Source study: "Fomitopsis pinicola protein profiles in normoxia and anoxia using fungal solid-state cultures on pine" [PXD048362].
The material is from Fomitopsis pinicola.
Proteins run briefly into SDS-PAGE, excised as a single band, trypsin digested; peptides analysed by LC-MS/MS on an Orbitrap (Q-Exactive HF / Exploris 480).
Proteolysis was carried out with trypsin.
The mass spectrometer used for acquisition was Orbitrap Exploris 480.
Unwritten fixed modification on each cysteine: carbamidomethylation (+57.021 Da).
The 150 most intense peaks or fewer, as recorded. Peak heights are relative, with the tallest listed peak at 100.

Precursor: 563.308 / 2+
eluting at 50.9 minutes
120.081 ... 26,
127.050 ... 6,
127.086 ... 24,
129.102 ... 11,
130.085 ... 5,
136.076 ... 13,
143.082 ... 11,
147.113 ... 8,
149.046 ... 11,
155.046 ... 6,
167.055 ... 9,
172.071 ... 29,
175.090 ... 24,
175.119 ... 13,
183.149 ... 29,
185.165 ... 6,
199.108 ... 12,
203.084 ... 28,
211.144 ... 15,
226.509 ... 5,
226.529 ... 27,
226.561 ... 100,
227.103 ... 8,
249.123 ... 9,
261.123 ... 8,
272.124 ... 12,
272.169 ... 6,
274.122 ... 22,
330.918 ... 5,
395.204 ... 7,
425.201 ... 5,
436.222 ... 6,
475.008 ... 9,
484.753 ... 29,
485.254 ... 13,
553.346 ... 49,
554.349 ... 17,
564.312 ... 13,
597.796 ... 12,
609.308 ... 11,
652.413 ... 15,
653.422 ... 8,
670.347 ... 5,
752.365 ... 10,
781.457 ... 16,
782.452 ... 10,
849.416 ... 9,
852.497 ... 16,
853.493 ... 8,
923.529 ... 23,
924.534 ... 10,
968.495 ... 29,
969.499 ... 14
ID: AMAAEVPALPR - 99%
Chemical formula: C49H84N14O14S | Calculated mass: 1124.6012 Da | Explained intensity: 32% | Backbone bonds with an ion: 7 of 10 | Protein: G-protein beta subunit (DAEQUDRAFT_685327, A0A165T4Z8) | Position in protein: 41-51 | Precursor neutral mass: 1124.601 Da | Order not fixed by the main ion series: A1-M2, P7-L9
Fragment annotation: y(1) +R at 175.119 | y(2) +P at 272.169 | y(5) +PAL at 553.346 | y(6) +V at 652.413 | y(7) +E at 781.457 | y(8) +A at 852.497 | y(9) +A at 923.529 | b(2) +AM at 203.084 | b(3) +A at 274.122 | a(2) at 175.090 | AAE internal at 272.124 | y(5) M+1 at 554.349 | y(6) M+1 at 653.422 | y(8) M+1 at 853.493 | y(9) M+1 at 924.534